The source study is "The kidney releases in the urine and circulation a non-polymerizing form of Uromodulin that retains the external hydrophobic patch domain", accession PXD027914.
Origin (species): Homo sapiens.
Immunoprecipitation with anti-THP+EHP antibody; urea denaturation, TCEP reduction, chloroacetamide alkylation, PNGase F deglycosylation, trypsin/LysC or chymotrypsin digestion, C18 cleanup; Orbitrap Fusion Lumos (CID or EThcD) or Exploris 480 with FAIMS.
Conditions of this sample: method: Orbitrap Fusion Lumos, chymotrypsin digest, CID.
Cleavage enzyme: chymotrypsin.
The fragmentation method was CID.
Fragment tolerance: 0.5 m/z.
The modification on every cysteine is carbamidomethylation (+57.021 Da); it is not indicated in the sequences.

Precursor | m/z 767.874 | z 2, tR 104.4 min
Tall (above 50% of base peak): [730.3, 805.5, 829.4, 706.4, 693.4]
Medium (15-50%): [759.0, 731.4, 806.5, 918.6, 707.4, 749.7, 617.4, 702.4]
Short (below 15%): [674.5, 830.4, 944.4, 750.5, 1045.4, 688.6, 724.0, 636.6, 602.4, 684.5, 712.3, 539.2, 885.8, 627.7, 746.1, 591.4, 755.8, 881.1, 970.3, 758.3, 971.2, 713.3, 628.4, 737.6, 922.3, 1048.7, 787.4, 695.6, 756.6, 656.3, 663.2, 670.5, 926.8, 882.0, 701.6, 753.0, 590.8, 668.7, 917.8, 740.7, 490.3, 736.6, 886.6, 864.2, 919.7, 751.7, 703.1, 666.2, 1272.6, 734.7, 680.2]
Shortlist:
* AEGCQAIVDTGTSLL, probability 0.90
Calculated mass: 1533.7345 Da
Matched intensity: 57%
Cleavages seen: 5 of 14
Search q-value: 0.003
Annotated peaks: 490.3 y5, 591.4 y6, 702.4 a7, 706.4 y7, 707.4 y7 isotope, 712.3 b7-H2O, 730.3 b7, 731.4 b7 isotope, 759.0 parent-H2O++, 787.4 y8-H2O, 805.5 y8, 806.5 y8 isotope, 829.4 b8, 830.4 b8 isotope, 918.6 y9, 919.7 y9 isotope, 944.4 b9, 1045.4 b10, 1272.6 b13-H2O